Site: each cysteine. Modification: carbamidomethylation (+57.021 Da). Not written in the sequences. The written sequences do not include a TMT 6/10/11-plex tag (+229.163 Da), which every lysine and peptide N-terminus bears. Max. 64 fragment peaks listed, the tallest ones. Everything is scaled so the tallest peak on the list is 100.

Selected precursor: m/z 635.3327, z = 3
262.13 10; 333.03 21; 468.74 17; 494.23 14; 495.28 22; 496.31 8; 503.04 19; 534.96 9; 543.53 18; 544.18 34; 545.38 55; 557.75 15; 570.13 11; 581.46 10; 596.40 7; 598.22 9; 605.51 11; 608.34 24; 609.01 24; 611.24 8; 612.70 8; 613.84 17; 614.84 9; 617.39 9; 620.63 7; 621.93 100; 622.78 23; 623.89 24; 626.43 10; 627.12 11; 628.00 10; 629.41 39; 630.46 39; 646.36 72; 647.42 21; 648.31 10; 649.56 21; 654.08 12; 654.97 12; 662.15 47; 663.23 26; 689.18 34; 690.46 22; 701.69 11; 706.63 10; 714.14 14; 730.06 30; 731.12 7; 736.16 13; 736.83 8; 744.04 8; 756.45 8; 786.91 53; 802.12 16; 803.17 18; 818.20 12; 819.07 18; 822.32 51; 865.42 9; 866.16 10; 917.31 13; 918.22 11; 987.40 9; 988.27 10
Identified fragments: 262.13 is y2 +SR | 333.03 is y3 +A | 503.04 is y5 +GL | 689.18 is y7 +GE | 818.20 is y8 +E | 917.31 is y9 +V | 581.46 is y11++ +PM[Oxidation] | 646.36 is b4 | 987.40 is b7 +PPM[Oxidation] | 544.18 is b8++ +V | 608.34 is b9++ +E | 730.06 is b12++ +GEG | 865.42 is b15++ +LAS | 620.63 is y12-H2O++ | 822.32 is b14++ or b6-H2O | 629.41 is precursor-H2O+++ | 647.42 is b4 isotope
Matches:
#1 LATMPPM[Oxidation]VEGEGLASR: probable
#2 LATM[Oxidation]PPMVEGEGLASR: outside chance
These differ only in where the modification sits.
Molecular formula: C78[13C]4H139N20[15N]O26S2 | Monoisotopic mass: 1902.9746 Da | Precursor error: +0.9 ppm | Share of listed intensity explained: 33%

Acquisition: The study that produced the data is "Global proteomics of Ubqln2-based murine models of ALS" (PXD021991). Species listed for the study: Homo sapiens and Mus musculus. Conditions of this sample: material: hippocampus; tmt channels: Ubqln2 knockout and wild type littermates mixed; method: TMT10-plex SPS-MS3, Orbitrap Fusion; fraction: 8. The enzyme used for digestion was trypsin. Which fragmentation method? CID. Fragments were measured at unit resolution, so match them within 0.5 m/z.